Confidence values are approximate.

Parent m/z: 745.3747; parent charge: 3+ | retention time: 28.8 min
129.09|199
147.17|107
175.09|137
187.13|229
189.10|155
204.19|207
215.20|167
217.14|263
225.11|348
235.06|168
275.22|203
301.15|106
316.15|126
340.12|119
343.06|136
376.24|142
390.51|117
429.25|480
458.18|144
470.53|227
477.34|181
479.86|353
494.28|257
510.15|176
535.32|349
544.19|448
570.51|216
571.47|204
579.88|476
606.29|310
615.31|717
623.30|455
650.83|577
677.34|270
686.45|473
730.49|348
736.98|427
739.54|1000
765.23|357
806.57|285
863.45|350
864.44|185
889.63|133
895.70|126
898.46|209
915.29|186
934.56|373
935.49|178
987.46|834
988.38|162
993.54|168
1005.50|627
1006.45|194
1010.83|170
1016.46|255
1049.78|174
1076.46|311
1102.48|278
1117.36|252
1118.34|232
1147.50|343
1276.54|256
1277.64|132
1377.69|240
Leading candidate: HSDVALPHTEAAAAVSAETTAGK
Reliability: 0.99
Modified residues: none; Error: +2.1 ppm; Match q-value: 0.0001; Measured neutral mass: 2233.102 Da; Stretches of unproven order: H1-S2, P7-H8, V15-S16
Fragment ions: y1-H2O = 129.09, y1 = 147.17, y2-NH3 = 187.13, y2 = 204.19, b2 = 225.11, y3 = 275.22, b3 = 340.12, y4 = 376.24, b8++ = 429.25, b14+++ = 458.18, y5 = 477.34, b9++ = 479.86, y11-H2O++ = 494.28, b5 = 510.15, b11++ = 579.88, y6 = 606.29, b12++ = 615.31, b6 = 623.30, b13++ = 650.83, y7 = 677.34, b14++ = 686.45, precursor-H2O+++ = 739.54, y17++ = 806.57, y9 = 863.45, y9 iso1 = 864.44, y19-H2O++ = 889.63, y19++ = 898.46, y10 = 934.56, y10 iso1 = 935.49, y11 or y21++ = 1005.50, b21++ = 1016.46, y12 = 1076.46, y13 = 1147.50, y14 = 1276.54, y14 iso1 = 1277.64, y15 = 1377.69

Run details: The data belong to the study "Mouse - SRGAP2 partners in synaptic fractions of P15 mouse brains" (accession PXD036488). Organism(s): Mus musculus. Enzyme used for proteolysis: trypsin. Tandem mass spectra were obtained on Orbitrap Fusion by means of HCD fragmentation. Expect fragment mass errors of up to 0.5 m/z.